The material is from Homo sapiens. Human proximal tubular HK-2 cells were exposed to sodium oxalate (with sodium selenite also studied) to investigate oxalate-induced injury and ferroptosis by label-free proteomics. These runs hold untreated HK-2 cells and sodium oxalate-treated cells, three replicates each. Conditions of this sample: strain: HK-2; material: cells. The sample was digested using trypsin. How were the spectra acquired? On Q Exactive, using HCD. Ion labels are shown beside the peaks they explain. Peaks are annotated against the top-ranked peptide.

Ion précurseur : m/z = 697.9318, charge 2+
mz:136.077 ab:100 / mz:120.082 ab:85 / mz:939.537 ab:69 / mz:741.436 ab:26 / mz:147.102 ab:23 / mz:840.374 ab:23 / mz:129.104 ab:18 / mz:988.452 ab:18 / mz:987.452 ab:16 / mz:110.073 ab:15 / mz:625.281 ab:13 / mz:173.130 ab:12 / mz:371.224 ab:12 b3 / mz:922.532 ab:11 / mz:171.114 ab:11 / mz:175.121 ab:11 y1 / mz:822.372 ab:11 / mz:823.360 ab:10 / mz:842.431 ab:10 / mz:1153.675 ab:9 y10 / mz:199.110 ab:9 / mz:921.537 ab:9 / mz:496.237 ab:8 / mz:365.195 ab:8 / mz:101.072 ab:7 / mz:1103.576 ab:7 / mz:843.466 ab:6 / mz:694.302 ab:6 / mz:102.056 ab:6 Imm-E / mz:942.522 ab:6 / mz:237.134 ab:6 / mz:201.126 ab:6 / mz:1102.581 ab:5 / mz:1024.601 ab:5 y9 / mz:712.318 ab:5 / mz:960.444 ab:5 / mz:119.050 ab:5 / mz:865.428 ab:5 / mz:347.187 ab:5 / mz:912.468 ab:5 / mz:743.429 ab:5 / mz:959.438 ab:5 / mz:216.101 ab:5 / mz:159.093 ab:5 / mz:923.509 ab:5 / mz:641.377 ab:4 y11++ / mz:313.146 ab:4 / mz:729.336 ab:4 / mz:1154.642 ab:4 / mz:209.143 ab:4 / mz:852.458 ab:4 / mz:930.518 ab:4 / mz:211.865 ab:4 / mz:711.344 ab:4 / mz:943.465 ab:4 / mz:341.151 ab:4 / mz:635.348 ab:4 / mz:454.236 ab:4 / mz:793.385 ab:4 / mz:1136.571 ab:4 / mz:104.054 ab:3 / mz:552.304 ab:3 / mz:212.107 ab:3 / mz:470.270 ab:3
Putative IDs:
#1 LKENGELLPILR: 30%